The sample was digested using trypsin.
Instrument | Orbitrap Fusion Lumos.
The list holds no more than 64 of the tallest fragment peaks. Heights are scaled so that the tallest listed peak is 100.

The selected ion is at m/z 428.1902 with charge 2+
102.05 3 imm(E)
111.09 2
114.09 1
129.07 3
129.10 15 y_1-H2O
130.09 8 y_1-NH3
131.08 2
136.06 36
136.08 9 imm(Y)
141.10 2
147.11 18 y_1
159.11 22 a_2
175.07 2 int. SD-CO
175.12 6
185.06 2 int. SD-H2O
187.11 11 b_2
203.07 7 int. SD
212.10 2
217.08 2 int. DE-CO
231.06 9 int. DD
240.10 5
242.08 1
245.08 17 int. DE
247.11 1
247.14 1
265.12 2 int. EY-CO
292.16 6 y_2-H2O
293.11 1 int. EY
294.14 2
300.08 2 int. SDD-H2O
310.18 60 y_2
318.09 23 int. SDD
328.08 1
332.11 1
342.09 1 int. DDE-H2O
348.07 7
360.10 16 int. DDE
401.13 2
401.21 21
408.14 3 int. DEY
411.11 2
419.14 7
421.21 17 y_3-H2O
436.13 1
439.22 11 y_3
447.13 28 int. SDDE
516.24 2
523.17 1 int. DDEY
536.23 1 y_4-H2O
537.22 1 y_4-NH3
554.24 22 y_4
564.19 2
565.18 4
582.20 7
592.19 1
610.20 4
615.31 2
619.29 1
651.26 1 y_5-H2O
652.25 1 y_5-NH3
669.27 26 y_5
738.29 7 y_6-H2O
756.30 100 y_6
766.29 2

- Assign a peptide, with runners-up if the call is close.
  * VSDDEYK [high]

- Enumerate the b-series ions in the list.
  b2.

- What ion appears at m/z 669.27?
  The ion at m/z 669.27 is y_5, corresponding to the last 5 residues (DDEYK), charge 1+.

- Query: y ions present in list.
  y1, y2, y3, y4, y5 and y6.